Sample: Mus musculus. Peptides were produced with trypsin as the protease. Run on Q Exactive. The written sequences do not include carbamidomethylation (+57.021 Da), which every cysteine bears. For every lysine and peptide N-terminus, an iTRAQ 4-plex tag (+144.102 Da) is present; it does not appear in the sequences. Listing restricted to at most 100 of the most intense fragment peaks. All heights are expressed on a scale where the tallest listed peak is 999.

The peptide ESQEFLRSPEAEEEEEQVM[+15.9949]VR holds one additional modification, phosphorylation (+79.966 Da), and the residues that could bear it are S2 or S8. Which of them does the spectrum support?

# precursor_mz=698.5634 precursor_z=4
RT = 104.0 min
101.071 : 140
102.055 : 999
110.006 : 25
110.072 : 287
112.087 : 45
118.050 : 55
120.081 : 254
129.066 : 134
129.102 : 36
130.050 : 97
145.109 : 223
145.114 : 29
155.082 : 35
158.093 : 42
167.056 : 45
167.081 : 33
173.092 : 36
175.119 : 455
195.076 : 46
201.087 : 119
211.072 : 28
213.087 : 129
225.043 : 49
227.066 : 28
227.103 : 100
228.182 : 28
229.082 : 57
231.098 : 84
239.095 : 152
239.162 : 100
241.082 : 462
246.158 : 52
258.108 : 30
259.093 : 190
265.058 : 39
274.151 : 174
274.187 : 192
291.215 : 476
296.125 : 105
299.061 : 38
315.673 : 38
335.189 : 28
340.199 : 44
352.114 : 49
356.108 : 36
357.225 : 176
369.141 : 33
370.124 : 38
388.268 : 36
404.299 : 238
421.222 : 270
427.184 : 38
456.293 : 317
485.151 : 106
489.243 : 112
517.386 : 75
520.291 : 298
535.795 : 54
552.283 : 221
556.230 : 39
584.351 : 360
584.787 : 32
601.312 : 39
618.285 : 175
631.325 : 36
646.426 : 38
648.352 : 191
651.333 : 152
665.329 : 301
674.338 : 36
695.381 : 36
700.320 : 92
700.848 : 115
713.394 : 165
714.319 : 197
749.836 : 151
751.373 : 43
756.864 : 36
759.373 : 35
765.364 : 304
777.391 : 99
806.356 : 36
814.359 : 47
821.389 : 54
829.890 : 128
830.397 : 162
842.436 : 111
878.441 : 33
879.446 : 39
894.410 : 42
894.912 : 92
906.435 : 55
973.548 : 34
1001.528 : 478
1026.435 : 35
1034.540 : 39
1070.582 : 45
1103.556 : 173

The modification is located at S8, i.e. ESQEFLRS[+79.9663]PEAEEEEEQVM[+15.9949]VR. Ion(s) b3 at 489.243, b4 at 618.285 and b7 at 1034.540: match for S8, no match for S2.

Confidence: confident, 99%
Marked peaks:
ion	m/z
Q immonium	101.071
E immonium	102.055
R-NH3 immonium	112.087
F immonium	120.081
cleaved tag	145.109
y1-NH3	158.093
y1	175.119
a1	246.158
b1	274.151
y2	274.187
y3-CH4SO	357.225
y3	421.222
internal PEAE	427.184
y4-CH4SO	456.293
b3	489.243
y4	520.291
b8-H3PO4^2	552.283
y5-CH4SO	584.351
b4	618.285
y5-NH3	631.325
y5	648.352
b10-H3PO4^2	665.329
b11-H3PO4^2	700.848
y6-CH4SO	713.394
b10^2	714.319
b11^2	749.836
y6	777.391
b12^2	814.359
b13-H3PO4^2	829.890
b13-H3PO4^2 iso1	830.397
y7-CH4SO	842.436
b6	878.441
b14-H3PO4^2	894.410
y7	906.435
b7	1034.540
b8-H3PO4	1103.556